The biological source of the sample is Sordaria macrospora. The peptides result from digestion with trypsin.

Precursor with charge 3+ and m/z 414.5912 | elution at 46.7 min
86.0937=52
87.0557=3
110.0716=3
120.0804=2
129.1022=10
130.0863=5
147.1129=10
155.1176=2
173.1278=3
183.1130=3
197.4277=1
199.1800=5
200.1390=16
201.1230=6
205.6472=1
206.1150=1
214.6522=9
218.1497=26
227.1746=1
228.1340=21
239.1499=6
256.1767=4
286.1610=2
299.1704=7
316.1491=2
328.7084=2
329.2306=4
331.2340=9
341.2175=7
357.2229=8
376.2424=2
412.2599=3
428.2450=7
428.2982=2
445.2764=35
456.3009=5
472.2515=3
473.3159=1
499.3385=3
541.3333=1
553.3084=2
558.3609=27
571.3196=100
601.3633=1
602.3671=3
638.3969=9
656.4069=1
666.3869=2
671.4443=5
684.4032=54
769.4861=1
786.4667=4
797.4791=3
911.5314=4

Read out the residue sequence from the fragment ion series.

With a charge of 3+, the precursor at m/z 414.5912 amounts to 1240.752 Da as a neutral molecule.

y ladder as read from the C-terminus, with water plus a proton (19.018) as the base:
y1 147.1129: +128.0951 = K
y2 218.1497: +71.0368 = A
y3 331.2340: +113.0843 = L/I
y4 445.2764: +114.0424 = N
y5 558.3609: +113.0845 = L/I
y6 671.4443: +113.0834 = L/I
y7 786.4667: +115.0224 = D
Last y -> MH+ (whole peptide): 455.29 = a stretch that the mass alone does not identify

b series, reading in from the N-terminus, initial value a proton (1.007):
b2 256.1767: +255.1694 = perhaps R + V (order unknown)
b3 357.2229: +101.0462 = T
b5 571.3196: +214.0967 = perhaps D + V (order unknown)
b6 684.4032: +113.0836 = L/I
b8 911.5314: +227.1282 = perhaps A + R, or L/I + N, or Q + V (order unknown)
Final b -> MH+ less water: 312.22 = perhaps R + R

Given the precursor mass, the b ion at 357.2229 and the y ion at 786.4667 break bonds that are 99.08 apart: V

Partial sequence: (255.1694 Da)TVDLLNLAK. L = Leu or Ile.

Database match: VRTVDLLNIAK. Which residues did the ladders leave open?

Gap 255.1694 -> VR (255.170)
Calculated mass 1240.750 Da; observed 1240.752 Da.

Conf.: 99%
Assigned peaks:
- N immonium, 87.0557
- b2-17^2, 120.0804
- y1-18, 129.1022
- y1-17, 130.0863
- y1, 147.1129
- LL-28 internal, 199.1800
- y2-18, 200.1390
- y2-17, 201.1230
- y2, 218.1497
- LL internal, 227.1746
- LN internal, 228.1340
- b2-17, 239.1499
- b2, 256.1767
- b5^2, 286.1610
- NIA internal, 299.1704
- TVD internal, 316.1491
- a3, 329.2306
- y3, 331.2340
- LLN internal, 341.2175
- b3, 357.2229
- y4, 445.2764
- RTVD internal, 472.2515
- y5-17, 541.3333
- b5-18, 553.3084
- y5, 558.3609
- b5, 571.3196
- a6, 656.4069
- b6-18, 666.3869
- y6, 671.4443
- b6, 684.4032
- y7, 786.4667
- b8, 911.5314